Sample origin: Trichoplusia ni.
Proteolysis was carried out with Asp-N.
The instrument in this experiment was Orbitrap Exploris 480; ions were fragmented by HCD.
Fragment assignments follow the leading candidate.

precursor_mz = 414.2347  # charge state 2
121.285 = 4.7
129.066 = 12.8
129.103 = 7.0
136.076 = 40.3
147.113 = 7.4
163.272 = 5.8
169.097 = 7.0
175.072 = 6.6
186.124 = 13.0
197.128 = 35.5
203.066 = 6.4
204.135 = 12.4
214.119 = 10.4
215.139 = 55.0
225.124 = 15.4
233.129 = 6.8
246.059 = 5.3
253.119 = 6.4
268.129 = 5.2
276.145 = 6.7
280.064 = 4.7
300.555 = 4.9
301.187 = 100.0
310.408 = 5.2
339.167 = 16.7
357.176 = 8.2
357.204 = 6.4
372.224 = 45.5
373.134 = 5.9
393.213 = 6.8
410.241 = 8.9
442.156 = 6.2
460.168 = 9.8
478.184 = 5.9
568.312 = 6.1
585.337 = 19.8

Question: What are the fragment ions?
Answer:
- y1-H2O, 129.103
- y1, 147.113
- int. AP, 169.097
- y2-H2O, 186.124
- y2, 204.135
- int. NV, 214.119
- a2, 215.139
- b2-H2O, 225.124
- y3, 301.187
- b3-H2O, 339.167
- b3, 357.176
- y4, 372.224
- y6-NH3, 568.312
- y6, 585.337

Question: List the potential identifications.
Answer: EINVAPGK
Probability: 99%

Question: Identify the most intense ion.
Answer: For m/z 301.187, the assignment is y3: the last 3 residues (PGK), charge 1+.

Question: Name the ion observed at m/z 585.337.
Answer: m/z 585.337 is identified as y6, representing the last 6 residues (NVAPGK), charge 1+.

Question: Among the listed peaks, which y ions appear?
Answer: y1, y2, y3, y4 and y6.

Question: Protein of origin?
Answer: Keratin, type I cytoskeletal 9 (KRT9, P35527, Homo sapiens), residues 310 to 317.